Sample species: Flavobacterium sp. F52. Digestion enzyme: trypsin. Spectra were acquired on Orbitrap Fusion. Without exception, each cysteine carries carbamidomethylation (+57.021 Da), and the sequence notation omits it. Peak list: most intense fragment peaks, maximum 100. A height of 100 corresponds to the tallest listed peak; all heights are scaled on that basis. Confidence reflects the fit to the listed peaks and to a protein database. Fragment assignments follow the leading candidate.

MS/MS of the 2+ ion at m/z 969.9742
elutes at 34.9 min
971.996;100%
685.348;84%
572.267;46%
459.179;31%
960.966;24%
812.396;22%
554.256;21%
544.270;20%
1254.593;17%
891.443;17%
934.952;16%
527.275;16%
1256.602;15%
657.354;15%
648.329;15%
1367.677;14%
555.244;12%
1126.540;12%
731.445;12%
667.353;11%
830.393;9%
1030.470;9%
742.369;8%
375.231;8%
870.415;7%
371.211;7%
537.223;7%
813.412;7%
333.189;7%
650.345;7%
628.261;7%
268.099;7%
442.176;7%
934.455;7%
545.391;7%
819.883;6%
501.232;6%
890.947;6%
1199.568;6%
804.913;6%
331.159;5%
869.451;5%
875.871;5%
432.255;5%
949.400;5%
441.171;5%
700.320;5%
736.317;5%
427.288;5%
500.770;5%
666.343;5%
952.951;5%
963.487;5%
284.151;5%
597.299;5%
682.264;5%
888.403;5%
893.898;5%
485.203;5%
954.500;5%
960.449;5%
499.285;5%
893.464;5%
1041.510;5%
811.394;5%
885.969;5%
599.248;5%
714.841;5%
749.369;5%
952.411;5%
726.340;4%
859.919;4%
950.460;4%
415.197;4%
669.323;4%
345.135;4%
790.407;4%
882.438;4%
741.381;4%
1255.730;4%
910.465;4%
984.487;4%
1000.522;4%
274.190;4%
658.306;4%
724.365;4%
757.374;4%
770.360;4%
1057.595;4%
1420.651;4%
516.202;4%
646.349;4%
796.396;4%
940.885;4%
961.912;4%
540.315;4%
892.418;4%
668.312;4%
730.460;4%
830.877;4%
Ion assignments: 333.19 is y3, 432.26 is y4, 441.17 is b5-NH3, 554.26 is b6-NH3, 648.33 is y6, 724.37 is b8-NH3, 741.38 is b8, 796.40 is y15-NH3²⁺, 804.91 is y15²⁺, 811.39 is y7, 812.40 is y7 M+1, 882.44 is b10-NH3, 910.47 is y8, 960.97 is precursor-NH3²⁺, 1126.54 is y10, 1254.59 is y12, 1367.68 is y13
Candidates, best first:
#1 ASNGQIIGASEVYESVSAR isolated at M+1, high
Modifications: none
Formula: C81H132N24O31
Residues whose order the peaks leave open: A1-G4, Q5-I6, S10-E11, E14-S15, S17-R19